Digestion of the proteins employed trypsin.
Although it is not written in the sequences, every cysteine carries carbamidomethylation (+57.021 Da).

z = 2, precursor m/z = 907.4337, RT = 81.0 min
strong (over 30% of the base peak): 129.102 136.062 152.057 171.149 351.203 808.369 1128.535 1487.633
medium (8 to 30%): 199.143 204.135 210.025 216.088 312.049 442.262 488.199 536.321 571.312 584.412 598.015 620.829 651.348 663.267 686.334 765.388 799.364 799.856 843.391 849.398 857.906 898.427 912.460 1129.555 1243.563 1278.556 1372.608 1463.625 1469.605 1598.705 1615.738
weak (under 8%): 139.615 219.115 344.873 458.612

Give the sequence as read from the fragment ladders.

The neutral mass of the precursor (m/z 907.4337, 2+) is 1812.853 Da.

The y ions, taken from the C-terminus, build up from water plus a proton (19.018):
y2 204.135: +185.117 = a mass that would fit G + K
y3 351.203: +147.068 = F
y5 536.321: +185.118 = a mass that would fit G + K
y6 651.348: +115.027 = D
y7 765.388: +114.040 = N
y8 912.460: +147.072 = F
y10 1128.535: +216.075 = a mass that would fit D + T, or E + S
y11 1243.563: +115.028 = D
y12 1372.608: +129.045 = E
y13 1487.633: +115.025 = D
y14 1615.738: +128.105 = K
Mass difference, last y ion to MH+: 198.12 = a mass that would fit V + V

b ions read from the N-terminal end; the starting point is a proton (1.007):
b2 199.143: +198.136 = a mass that would fit V + V
b4 442.262: +243.119 = a mass that would fit D + K, or G + W, or R + S
b5 571.312: +129.050 = E
b6 686.334: +115.022 = D
b 1278.556: +592.222 = a stretch that the mass alone does not identify

From these steps alone: [gap 198.136]KDED[gap 216.075]FND[gap 185.118]F[gap 185.117].

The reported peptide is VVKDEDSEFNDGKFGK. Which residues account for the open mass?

198.136 = VV (calculated 198.137)
216.075 = SE (calculated 216.075)
185.118 = GK (calculated 185.116)
185.117 = GK (calculated 185.116)
Its calculated mass is 1812.853 Da, and the precursor gives 1812.853.

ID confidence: very strong
Peak annotations: 204.135 [y(2)] | 351.203 [y(3)] | 536.321 [y(5)] | 651.348 [y(6)] | 765.388 [y(7)] | 912.460 [y(8)] | 1128.535 [y(10)] | 1243.563 [y(11)] | 1372.608 [y(12)] | 1487.633 [y(13)] | 1615.738 [y(14)] | 808.369 [y(14) 2+] | 857.906 [y(15) 2+] | 199.143 [b(2)] | 442.262 [b(4)] | 571.312 [b(5)] | 686.334 [b(6)] | 1278.556 [b(11)] | 129.102 [y(1)-H2O] | 1469.605 [y(13)-H2O] | 1598.705 [y(14)-NH3] | 799.364 [y(14)-H2O 2+] | 799.856 [y(14)-NH3 2+] | 849.398 [y(15)-NH3 2+] | 171.149 [a(2)] | 898.427 [p-H2O 2+] | 488.199 [KDED internal]